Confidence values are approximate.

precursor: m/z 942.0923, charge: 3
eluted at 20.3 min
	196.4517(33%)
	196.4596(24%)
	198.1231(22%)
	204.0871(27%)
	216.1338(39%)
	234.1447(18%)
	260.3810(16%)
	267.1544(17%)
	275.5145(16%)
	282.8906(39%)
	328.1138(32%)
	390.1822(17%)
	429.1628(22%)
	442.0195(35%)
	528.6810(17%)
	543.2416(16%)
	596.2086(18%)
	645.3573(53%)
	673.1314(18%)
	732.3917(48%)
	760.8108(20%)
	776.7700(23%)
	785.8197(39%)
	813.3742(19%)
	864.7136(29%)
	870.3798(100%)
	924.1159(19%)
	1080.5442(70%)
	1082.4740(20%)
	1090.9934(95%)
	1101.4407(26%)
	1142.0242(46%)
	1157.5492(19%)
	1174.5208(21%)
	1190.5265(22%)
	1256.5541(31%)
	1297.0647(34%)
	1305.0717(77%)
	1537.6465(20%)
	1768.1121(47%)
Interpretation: SKPDDTPSDSNQSQQEPNHSPSVQSK (90%)
Mods: none
Calculated monoisotopic mass: 2823.2543 Da
Neutral mass: 2823.255 Da
Stretches of unproven order: S1-K2, P7-E16, P17-H19, P21-Q24, S25-K26
Fragment assignments: y2 +SK (234.1447); y6 (645.3573); y7 +S (732.3917); y10 +PNH (1080.5442); y20^2+ (1090.9934); y23^2+ +DDT (1256.5541); y24^2+ +P (1305.0717); y24^3+ (870.3798); b2 +SK (216.1338); b5 +PDD (543.2416); y20-NH3^2+ (1082.4740); y22-NH3^2+ (1190.5265); b2-H2O (198.1231); int(PDD) (328.1138); int(PDDT) (429.1628)

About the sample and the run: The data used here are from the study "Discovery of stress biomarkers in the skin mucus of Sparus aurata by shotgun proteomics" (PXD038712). Sample: Sparus aurata. Conditions of this sample: material: skin mucus; treatment: hypoxia. The peptides result from digestion with trypsin. MS/MS acquired on Q Exactive.